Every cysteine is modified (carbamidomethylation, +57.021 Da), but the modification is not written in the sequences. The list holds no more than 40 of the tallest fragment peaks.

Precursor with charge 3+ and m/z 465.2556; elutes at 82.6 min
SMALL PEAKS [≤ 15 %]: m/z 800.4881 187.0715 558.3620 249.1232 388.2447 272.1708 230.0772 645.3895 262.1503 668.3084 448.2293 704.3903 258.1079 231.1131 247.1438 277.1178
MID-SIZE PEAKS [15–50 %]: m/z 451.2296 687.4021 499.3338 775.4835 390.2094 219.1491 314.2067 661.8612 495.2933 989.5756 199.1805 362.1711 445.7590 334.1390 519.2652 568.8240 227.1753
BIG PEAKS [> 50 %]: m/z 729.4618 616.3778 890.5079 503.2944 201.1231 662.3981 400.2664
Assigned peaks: 400.2664 is y3 +PRK | 499.3338 is y4 +V | 662.3981 is y5 +Y | 775.4835 is y6 +L | 388.2447 is y6(2+) | 890.5079 is y7 +D | 445.7590 is y7(2+) | 989.5756 is y8 +V | 495.2933 is y8(2+) | 568.8240 is y9(2+) +F | 661.8612 is y11(2+) +GE | 258.1079 is b3 +AGE | 334.1390 is int(GEF) | 362.1711 is int(FVD)
First choice: AGEFVDLYVPRK
Est. probability: 0.99
Modified residues: none
Chemical formula: C65H100N16O18
Matched intensity: 38%
Source protein: Small ribosomal subunit protein eS21 (RPS21, P63220)
Protein positions: 5-16
Organism: Homo sapiens
Residues whose order the peaks leave open: G2-E3, P10-K12

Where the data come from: The biological source of the sample is Homo sapiens. The sample: material: cell lysate tryptic digest; method: 1D RP UHPLC-MS/MS, 180 min gradient. Fragmentation type: HCD.